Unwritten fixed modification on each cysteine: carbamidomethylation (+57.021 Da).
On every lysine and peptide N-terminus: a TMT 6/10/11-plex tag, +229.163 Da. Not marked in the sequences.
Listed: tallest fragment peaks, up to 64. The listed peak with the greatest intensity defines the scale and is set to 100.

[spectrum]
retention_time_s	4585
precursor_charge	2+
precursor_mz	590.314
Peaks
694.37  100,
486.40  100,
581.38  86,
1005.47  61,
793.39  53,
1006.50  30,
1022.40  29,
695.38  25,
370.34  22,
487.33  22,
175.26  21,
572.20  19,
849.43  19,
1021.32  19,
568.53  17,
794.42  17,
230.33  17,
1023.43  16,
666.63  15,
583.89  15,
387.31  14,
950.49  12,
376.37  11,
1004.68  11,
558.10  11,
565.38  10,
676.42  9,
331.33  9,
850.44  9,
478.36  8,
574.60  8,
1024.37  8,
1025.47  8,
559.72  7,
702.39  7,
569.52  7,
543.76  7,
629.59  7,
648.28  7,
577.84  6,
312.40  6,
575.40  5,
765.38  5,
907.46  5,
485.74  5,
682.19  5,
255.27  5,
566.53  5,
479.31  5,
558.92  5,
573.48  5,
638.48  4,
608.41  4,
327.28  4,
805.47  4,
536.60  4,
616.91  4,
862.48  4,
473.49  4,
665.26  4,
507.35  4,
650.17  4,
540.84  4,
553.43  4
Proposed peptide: TFSEVPDR (near certain)
Modifications: only the fixed ones | Explained intensity: 64% | Cleavages seen: 6 of 7 | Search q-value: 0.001 | Protein match: Transmembrane protein 119 (Tmem119, Q8R138) | Location: 144-151 | Protein's organism: Mus musculus
Ions assigned: 694.37 b4, 486.40 y4, 581.38 parent-H2O++, 1005.47 b7, 793.39 b5, 1006.50 b7 M+1, 695.38 b4 M+1, 370.34 y3-NH3, 487.33 y4 M+1, 175.26 y1, 849.43 y7, 794.42 b5 M+1, 387.31 y3, 565.38 b3, 676.42 b4-H2O, 331.33 b1, 850.44 y7 M+1, 478.36 b2, 702.39 y6, 566.53 b3 M+1, 862.48 a6

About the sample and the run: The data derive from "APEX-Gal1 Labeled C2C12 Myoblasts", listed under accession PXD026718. Sample species: Mus musculus. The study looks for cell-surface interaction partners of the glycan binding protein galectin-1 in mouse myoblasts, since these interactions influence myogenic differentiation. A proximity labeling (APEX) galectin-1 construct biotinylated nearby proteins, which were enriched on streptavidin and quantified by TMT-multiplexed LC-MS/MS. Sample conditions: strain: C2C12; material: myoblast cells; treatment: APEX-galectin-1 proximity labeling; extract: streptavidin enrichment of biotinylated proteins. For digestion, trypsin was used. The instrument was Orbitrap Fusion, and the fragmentation method was CID. Fragment tolerance: 0.5 m/z.